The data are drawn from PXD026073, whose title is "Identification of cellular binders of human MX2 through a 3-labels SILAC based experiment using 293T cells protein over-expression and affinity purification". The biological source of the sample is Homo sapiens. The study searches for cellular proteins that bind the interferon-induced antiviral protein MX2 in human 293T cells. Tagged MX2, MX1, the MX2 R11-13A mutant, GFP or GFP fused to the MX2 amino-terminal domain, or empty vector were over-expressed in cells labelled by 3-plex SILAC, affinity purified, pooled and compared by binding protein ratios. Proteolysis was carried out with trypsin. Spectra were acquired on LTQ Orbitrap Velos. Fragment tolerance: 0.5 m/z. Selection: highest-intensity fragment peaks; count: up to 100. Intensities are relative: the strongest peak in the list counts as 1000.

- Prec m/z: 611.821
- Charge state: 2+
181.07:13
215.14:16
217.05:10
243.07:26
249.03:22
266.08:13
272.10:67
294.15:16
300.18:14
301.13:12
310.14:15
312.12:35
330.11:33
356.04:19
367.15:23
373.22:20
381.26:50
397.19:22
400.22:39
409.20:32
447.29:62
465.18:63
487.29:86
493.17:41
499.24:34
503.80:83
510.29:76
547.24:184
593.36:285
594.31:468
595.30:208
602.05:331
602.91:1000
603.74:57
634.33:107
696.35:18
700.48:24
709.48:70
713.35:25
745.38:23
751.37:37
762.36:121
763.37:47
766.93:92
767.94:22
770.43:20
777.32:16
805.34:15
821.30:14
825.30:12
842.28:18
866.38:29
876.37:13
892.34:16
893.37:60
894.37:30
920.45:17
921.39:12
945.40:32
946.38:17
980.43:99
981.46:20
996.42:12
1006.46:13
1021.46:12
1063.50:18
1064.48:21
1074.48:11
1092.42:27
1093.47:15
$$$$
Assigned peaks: y3 +SLR[Label:13C(6)] (381.26), y4 +E (510.29), y5^2+ +I (312.12), y6 +Q (751.37), y7 +D (866.38), y8 +N (980.43), b2 +LE (243.07), b6 (713.35), y4-NH3 (493.17), y9-NH3 (1092.42), precursor-H2O^2+ (602.91), y8 isotope (981.46), y9-NH3 isotope (1093.47)
Hits: {"LENDQIESLR[Label:13C(6)]": "high"}
Modified residues: a heavy SILAC label on R10
Elemental formula: C44[13C]6H85N15O20
Matched intensity: 32%
Bonds covered: 6 of 9
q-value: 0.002
Species: Homo sapiens
Measured neutral mass: 1221.627 Da
Order not fixed by the main ion series: L1-E2, S8-R10